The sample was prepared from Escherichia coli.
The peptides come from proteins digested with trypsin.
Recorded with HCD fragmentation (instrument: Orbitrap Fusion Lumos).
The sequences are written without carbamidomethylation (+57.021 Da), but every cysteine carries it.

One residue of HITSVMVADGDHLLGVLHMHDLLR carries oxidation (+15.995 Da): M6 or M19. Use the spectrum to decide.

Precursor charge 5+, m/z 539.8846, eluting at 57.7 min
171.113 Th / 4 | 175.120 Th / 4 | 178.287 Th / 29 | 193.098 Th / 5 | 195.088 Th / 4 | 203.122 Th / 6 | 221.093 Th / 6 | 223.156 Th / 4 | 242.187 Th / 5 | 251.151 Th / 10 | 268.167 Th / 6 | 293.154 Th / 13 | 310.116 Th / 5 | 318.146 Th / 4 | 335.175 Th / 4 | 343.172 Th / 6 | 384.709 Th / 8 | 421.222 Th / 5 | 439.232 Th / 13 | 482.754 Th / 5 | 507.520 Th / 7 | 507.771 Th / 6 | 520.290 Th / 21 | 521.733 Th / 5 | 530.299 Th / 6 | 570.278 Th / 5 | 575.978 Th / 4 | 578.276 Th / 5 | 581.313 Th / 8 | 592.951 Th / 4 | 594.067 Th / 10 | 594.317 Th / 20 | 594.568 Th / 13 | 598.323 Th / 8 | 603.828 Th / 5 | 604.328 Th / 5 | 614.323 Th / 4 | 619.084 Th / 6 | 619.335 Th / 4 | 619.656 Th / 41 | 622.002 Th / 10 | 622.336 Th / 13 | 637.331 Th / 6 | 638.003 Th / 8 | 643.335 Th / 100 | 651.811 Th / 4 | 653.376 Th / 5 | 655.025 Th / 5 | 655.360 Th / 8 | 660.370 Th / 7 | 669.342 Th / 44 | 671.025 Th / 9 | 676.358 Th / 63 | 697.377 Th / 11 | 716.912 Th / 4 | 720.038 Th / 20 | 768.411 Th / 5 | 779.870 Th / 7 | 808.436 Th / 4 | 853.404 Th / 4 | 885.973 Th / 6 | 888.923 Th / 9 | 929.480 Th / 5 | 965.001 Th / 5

The site that agrees with y(17)^3+ at 643.335, b(6) at 669.342 and y(18)^3+ at 676.358 is M19 and not M6. Site assignment: M19 (HITSVMVADGDHLLGVLHM[Oxidation]HDLLR).

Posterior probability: 0.99
Explained peaks: internal VA at 171.113 | y(1) at 175.120 | a(2) at 223.156 | b(2) at 251.151 | internal GDH at 310.116 | b(6)^2+ at 335.175 | b(7)^2+ at 384.709 | b(4)-H2O at 421.222 | b(4) at 439.232 | b(5)-H2O at 520.290 | y(15)^3+ at 581.313 | y(10)^2+ at 603.828 | y(10)^2+ iso1 at 604.328 | y(16)^3+ at 619.656 | y(17)^3+ at 643.335 | y(5) at 653.376 | y(11)^2+ at 660.370 | b(6) at 669.342 | y(18)^3+ at 676.358 | y(12)^2+ at 716.912 | y(19)^3+ at 720.038 | b(7) at 768.411